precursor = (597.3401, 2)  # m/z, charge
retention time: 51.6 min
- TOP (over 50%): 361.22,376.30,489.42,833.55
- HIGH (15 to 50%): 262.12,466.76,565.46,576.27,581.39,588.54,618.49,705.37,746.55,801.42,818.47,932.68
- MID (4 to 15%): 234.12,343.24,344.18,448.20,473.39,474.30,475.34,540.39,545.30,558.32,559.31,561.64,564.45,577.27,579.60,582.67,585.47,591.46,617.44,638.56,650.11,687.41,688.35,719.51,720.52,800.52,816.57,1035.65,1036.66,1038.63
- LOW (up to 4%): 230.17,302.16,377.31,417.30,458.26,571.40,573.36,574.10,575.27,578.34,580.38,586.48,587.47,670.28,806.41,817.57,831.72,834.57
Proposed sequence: NFVSQELK[TMT6plex] (high)
Elemental formula: C51[13C]4H89N12[15N]O16
Mass error: +0.1 ppm
Bonds covered: 7 of 7
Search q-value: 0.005
Protein: Vacuolar protein sorting-associated protein 33B (VPS33B, Q9H267)
Precursor neutral mass: 1192.666 Da
Fragment assignments: 234.12: a2, 262.12: b2, 343.24: b3-H2O, 361.22: b3, 376.30: y1, 377.31: y1 iso1, 417.30: y5²⁺, 448.20: b4, 466.76: y6²⁺, 489.42: y2, 540.39: y7²⁺, 558.32: b5-H2O, 576.27: b5, 577.27: b5 iso1, 588.54: prec-H2O²⁺, 618.49: y3, 687.41: b6-H2O, 688.35: b6-NH3, 705.37: b6, 746.55: y4, 800.52: b7-H2O, 801.42: b7-NH3, 816.57: y5-NH3, 817.57: y5-NH3 iso1, 818.47: b7, 833.55: y5, 834.57: y5 iso1, 932.68: y6

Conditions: The sample comes from Homo sapiens. Protease for the digest: trypsin. Spectra from Orbitrap Fusion Lumos, fragmentation method CID. Fragment m/z values are accurate only to about 0.5.